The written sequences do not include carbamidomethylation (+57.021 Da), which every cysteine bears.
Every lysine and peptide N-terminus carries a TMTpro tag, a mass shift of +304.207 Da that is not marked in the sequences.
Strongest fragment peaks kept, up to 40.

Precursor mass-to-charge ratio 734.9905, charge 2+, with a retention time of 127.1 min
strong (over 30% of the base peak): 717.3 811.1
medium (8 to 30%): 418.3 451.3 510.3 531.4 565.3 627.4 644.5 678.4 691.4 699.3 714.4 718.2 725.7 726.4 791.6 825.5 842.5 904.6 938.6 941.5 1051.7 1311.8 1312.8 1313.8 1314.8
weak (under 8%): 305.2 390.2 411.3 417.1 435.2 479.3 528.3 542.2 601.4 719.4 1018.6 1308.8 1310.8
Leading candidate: IILFLNK
How sure: medium
Runners-up: LILFLNK, very low
Measured neutral mass: 1467.966 Da
Assigned peaks for the leading candidate:
390.2  a1+
418.3  b1+
451.3  y1+
531.4  b2+
565.3  y2+
644.5  b3+
678.4  y3+
791.6  b4+
825.5  y4+
904.6  b5+
938.6  y5+
1018.6  b6+
1051.7  y6+

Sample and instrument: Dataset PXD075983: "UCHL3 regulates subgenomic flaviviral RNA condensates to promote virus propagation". Sample source (organism): Homo sapiens. Biotin-labelled proteins captured on streptavidin magnetic beads, eluted by boiling, digested, TMT labelled, peptides fractionated; LC-MS/MS on Q Exactive Orbitrap. Recorded for this sample: strain: HEK293; material: streptavidin pulldown of cell lysate; extract: biotinylated proteins (BASU proximity labelling, streptavidin enrichment); mixed conditions: ZIKV sfRNA-BoxB or control RNA motif, Zika virus or mock infection. The enzyme used for digestion was trypsin. MS instrument: Q Exactive HF | fragmentation: CID. Fragment tolerance: 0.5 m/z.